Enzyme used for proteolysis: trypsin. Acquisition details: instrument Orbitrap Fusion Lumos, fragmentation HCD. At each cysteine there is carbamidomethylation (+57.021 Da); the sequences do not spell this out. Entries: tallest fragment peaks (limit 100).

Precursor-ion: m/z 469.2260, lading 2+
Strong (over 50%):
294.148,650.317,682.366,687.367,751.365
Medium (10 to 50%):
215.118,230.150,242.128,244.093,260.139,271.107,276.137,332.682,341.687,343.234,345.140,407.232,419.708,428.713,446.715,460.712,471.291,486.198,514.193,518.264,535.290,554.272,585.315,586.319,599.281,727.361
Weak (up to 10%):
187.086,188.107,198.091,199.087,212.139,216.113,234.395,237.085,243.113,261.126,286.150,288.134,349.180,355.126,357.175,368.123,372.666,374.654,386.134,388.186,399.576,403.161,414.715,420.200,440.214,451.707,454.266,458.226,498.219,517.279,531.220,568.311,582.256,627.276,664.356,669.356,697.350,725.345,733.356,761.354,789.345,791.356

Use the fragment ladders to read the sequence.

A precursor at m/z 469.2260 with charge 2+ means a neutral mass of 936.437 Da.

y-ion ladder, read starting at the C-terminus, from H2O plus a proton (19.018):
y2 294.148: +275.130 = maybe F + Q, or K + M(+15.99); order not shown
y3 407.232: +113.084 = L/I
y4 535.290: +128.058 = Q
y5 650.317: +115.027 = D
y6 751.365: +101.048 = T
MH+ exceeds the last y ion by 186.08, corresponding to W

b series, read from the N-terminus, starting from a proton (1.007):
b2 288.134: +287.127 = maybe M + R, or T + W; order not shown
b3 403.161: +115.027 = D
b4 531.220: +128.059 = Q
Step from the last b ion to MH+ less water: 388.21 = a gap that this step does not resolve

Result: WTDQL(275.130 Da), incomplete where a mass is shown. Any L could be I.

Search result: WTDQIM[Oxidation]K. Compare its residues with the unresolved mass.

275.130 Da is M[Oxidation]K, whose residues add up to 275.130.
Peptide mass: 936.438 Da (calculated).

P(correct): 0.99
Peak assignments: 294.148 [y2] | 407.232 [y3] | 535.290 [y4] | 650.317 [y5] | 751.365 [y6] | 288.134 [b2] | 403.161 [b3] | 531.220 [b4] | 230.150 [y2-CH4SO] | 276.137 [y2-H2O] | 343.234 [y3-CH4SO] | 471.291 [y4-CH4SO] | 517.279 [y4-H2O] | 518.264 [y4-NH3] | 586.319 [y5-CH4SO] | 687.367 [y6-CH4SO] | 733.356 [y6-H2O] | 514.193 [b4-NH3] | 627.276 [b5-NH3] | 260.139 [a2] | 460.712 [p-NH3++] | 345.140 [internal-TDQ] | 357.175 [internal-DQI] | 458.226 [internal-TDQI]